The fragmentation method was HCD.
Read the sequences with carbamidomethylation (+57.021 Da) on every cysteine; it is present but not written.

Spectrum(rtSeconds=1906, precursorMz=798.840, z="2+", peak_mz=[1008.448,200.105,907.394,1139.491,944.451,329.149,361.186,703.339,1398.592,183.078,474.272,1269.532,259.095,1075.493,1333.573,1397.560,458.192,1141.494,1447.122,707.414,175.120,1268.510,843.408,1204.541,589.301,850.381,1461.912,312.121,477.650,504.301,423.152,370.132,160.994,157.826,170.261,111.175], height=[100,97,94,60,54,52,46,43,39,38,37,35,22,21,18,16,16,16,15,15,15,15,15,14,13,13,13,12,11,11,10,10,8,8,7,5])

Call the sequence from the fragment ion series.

The precursor sits at m/z 798.840 with charge 2+, so the neutral mass is 1595.665 Da.

In the y series, reading runs from the C-terminus and begins at water plus a proton (19.018):
y1 175.120: +156.102 = R
y 361.186: +186.066 = a gap (could be W, or A + D, or E + G, in either order)
y 474.272: +113.086 = L/I
y 589.301: +115.029 = D
y 703.339: +114.038 = N
y 850.381: +147.042 = M(+15.99)
y 907.394: +57.013 = G
y 1008.448: +101.054 = T
y 1139.491: +131.043 = M
What remains between the final y ion and the whole peptide (MH+)? 457.18 = an unresolved gap

b ladder, read from the N-terminal end, beginning with a proton (1.007):
b2 200.105: +199.098 = a gap (could be A + Q, in either order)
b3 329.149: +129.044 = E
b4 458.192: +129.043 = E

These steps get as far as <gap 199.098>EEMTGM[Oxidation]NDL<gap 186.066>R, leaving the gaps open. L is written for L/I.

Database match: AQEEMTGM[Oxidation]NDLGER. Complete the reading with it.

199.098: AQ, 199.096 by calculation
186.066: GE, 186.064 by calculation
Its calculated mass is 1595.656 Da, and the precursor gives 1595.665.

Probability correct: 99%
Fragment matches: [(1008.448, "y9"), (200.105, "b2"), (907.394, "y8"), (1139.491, "y10"), (944.451, "y9-CH4SO"), (329.149, "b3"), (361.186, "y3"), (703.339, "y6"), (183.078, "b2-NH3"), (474.272, "y4"), (259.095, "int. EE"), (1075.493, "y10-CH4SO"), (1333.573, "y12-CH4SO"), (458.192, "b4"), (175.120, "y1"), (843.408, "y8-CH4SO"), (1204.541, "y11-CH4SO"), (589.301, "y5"), (850.381, "y7"), (312.121, "b3-NH3")]